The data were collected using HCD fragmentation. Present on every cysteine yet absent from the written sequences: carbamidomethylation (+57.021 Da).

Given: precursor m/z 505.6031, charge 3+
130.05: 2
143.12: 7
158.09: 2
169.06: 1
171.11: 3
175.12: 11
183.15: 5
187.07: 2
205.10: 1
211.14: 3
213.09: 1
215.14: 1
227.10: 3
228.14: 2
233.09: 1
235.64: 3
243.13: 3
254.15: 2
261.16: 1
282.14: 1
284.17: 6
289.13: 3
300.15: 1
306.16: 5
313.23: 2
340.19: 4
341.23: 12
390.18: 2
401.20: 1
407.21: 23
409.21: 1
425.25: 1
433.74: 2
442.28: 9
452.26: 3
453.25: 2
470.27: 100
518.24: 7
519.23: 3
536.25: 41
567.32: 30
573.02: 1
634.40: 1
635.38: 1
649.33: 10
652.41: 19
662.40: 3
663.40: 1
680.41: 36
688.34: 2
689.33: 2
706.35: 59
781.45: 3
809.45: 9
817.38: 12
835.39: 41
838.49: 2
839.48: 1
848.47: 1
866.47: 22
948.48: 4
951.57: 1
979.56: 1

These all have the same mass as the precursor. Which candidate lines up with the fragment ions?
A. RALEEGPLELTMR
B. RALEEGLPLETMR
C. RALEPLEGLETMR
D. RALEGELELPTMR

C

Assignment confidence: near certain
Annotated peaks: internal GL-CO (143.12) | y1-NH3 (158.09) | internal EG-H2O (169.06) | internal GL (171.11) | y1 (175.12) | internal PL-CO (183.15) | internal EG (187.07) | internal TM-CO (205.10) | internal PL (211.14) | internal LE-CO (215.14) | internal EP (227.10) | b2 (228.14) | internal TM (233.09) | b4++ (235.64) | internal LE (243.13) | internal LEG-H2O (282.14) | b5++ (284.17) | y2-NH3 (289.13) | internal LEG (300.15) | y2 (306.16) | a3 (313.23) | internal LEP (340.19) | b3 (341.23) | y3-NH3 (390.18) | internal GLET (401.20) | y3 (407.21) | b8++ (433.74) | a4 (442.28) | b4-H2O (452.26) | b4-NH3 (453.25) | b4 (470.27) | y4-H2O (518.24) | y4 (536.25) | b5 (567.32) | y5 (649.33) | a6 (652.41) | b6 (680.41) | y6-H2O (688.34) | y6-NH3 (689.33) | y6 (706.35) | a7 (781.45) | b7 (809.45) | y7-H2O (817.38) | y7 (835.39) | b8 (866.47) | y8 (948.48) | a9 (951.57) | b9 (979.56)